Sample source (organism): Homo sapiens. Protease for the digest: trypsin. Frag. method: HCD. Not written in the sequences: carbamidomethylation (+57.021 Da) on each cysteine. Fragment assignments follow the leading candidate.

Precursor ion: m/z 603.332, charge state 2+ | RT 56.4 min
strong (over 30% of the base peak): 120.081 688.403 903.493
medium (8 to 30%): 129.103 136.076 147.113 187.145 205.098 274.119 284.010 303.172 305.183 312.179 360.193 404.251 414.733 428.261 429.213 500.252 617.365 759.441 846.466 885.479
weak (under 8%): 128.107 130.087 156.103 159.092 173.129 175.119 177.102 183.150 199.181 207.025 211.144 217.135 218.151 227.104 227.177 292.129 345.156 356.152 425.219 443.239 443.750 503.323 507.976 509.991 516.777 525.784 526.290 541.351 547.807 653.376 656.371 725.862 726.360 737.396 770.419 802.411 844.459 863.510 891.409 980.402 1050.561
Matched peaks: imm. F = 120.081, a1 = 128.107, y1-H2O = 129.103, y1-NH3 = 130.087, y1 = 147.113, b1 = 156.103, int. FG-CO = 177.102, int. FG = 205.098, y2 = 218.151, int. FGS-H2O = 274.119, int. FGS = 292.129, b2 = 303.172, y3 = 305.183, b3 = 360.193, y4 = 404.251, y9-H2O 2+ = 414.733, b4-H2O = 429.213, b5-H2O = 500.252, y5 = 503.323, y11-H2O 2+ = 516.777, y11 2+ = 525.784, y11 2+ iso1 = 526.290, y6 = 617.365, y7 = 688.403, y8 = 759.441, b8 = 802.411, y9 = 846.466, y10-H2O = 885.479, y10 = 903.493, y11 = 1050.561
Top hit: [Acetyl]-LFGSAANVVSAK 99%
PTMs: acetylation on the N-terminus
Elemental formula: C54H88N14O17
Theoretical neutral mass: 1204.6452 Da
Cleavages seen: 11 of 11
From protein: E3 SUMO-protein ligase ZBED1 (ZBED1, O96006)
Residues: 621-632
Measured neutral mass: 1204.649 Da
Residues whose order the peaks leave open: none